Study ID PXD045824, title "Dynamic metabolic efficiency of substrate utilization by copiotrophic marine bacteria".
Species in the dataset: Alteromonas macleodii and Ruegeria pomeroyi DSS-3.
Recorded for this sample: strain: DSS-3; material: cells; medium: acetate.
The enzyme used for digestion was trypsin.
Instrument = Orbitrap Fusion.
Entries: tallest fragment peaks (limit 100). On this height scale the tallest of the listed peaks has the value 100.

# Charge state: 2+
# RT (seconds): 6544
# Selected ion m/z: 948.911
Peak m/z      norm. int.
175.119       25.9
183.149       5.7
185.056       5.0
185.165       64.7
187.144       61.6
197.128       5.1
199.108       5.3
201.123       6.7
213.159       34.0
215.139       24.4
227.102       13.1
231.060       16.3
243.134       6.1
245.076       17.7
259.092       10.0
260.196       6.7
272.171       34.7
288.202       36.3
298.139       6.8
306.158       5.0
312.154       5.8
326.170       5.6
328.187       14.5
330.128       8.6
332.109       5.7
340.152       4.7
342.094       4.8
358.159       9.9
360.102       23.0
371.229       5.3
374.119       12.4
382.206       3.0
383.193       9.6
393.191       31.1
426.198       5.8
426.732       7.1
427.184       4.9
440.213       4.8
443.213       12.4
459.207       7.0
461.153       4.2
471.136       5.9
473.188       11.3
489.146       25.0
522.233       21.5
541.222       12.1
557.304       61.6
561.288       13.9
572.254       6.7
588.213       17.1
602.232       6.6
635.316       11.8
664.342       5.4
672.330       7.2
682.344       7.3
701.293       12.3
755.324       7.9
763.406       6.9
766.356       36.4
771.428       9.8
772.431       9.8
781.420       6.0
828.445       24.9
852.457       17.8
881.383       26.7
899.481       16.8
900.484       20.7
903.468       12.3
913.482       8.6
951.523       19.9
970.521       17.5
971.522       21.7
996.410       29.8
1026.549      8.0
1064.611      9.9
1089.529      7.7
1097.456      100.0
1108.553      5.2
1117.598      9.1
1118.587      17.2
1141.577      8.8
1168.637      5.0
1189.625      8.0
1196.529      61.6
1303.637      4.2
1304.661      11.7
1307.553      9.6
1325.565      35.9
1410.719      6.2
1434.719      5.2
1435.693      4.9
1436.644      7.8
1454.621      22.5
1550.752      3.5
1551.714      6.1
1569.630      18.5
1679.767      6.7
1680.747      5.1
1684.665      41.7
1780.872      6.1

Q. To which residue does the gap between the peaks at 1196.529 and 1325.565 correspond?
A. The spacing of 129.036 matches glutamate (E), whose residue mass is 129.043.

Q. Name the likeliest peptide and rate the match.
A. LVDDEEVTDDMLESMR
Certainty: 0.99
Lower-ranked matches: none

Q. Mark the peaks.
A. y1 at 175.119 | y2 at 306.158 | y3 at 393.191 | y4 at 522.233 | y5 at 635.316 | y6 at 766.356 | y7 at 881.383 | y8 at 996.410 | y9 at 1097.456 | y10 at 1196.529 | y11 at 1325.565 | y12 at 1454.621 | y13 at 1569.630 | y14 at 1684.665 | b2 at 213.159 | b3 at 328.187 | b4 at 443.213 | b5 at 572.254 | b6 at 701.293 | y11-H2O at 1307.553 | a2 at 185.165 | internal VT at 201.123 | internal LE-CO at 215.139 | internal DD at 231.060 | internal LE at 243.134 | internal DE at 245.076 | internal EE at 259.092 | internal VDD at 330.128 | internal TDD at 332.109 | internal EEV-H2O at 340.152 | internal DDE-H2O at 342.094 | internal EEV at 358.159 | internal DDE at 360.102 | internal DEE at 374.119 | internal EEVT at 459.207 | internal DEEV at 473.188 | internal DDEE at 489.146